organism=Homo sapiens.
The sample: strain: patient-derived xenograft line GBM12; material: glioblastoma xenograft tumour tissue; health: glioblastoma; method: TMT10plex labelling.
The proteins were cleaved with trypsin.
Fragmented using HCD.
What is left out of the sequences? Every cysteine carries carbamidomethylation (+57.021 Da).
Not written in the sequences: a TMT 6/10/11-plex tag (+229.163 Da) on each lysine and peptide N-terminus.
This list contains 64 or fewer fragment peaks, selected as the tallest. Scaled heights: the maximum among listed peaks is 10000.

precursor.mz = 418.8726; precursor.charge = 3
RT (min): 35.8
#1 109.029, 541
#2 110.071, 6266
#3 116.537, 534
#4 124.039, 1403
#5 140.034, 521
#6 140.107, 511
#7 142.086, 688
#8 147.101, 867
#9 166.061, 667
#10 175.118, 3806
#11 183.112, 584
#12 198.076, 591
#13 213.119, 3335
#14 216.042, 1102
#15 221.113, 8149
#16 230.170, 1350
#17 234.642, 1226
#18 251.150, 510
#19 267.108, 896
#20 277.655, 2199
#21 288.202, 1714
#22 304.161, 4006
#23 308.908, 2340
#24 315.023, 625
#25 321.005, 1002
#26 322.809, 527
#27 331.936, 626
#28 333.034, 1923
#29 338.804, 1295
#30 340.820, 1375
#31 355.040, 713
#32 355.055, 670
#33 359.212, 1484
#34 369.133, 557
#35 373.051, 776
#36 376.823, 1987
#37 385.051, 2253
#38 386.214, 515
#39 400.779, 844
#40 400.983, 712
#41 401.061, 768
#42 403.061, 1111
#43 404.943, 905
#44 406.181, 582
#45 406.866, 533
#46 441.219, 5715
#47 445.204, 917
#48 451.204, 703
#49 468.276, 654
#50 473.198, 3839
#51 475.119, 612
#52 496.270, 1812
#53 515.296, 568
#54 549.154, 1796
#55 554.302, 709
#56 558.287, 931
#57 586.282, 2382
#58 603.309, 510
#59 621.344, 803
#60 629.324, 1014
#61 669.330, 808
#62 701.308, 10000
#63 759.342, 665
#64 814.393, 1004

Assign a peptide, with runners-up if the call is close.
Y[+79.9663]LDIHER
Conf.: 99%

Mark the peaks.
- b3, 701.31
- y3++, 221.11
- imm(H), 110.07
- y3, 441.22
- y2, 304.16
- b1, 473.20
- y1, 175.12
- b2, 586.28
- y4++, 277.66
- whole tag, 230.17
- imm(Y(ph)), 216.04
- b4, 814.39
- a2, 558.29
- a1, 445.20
- internal HE, 267.11
- y5, 669.33
- y4, 554.30
- p-H3PO4+++, 386.21
- internal IH, 251.15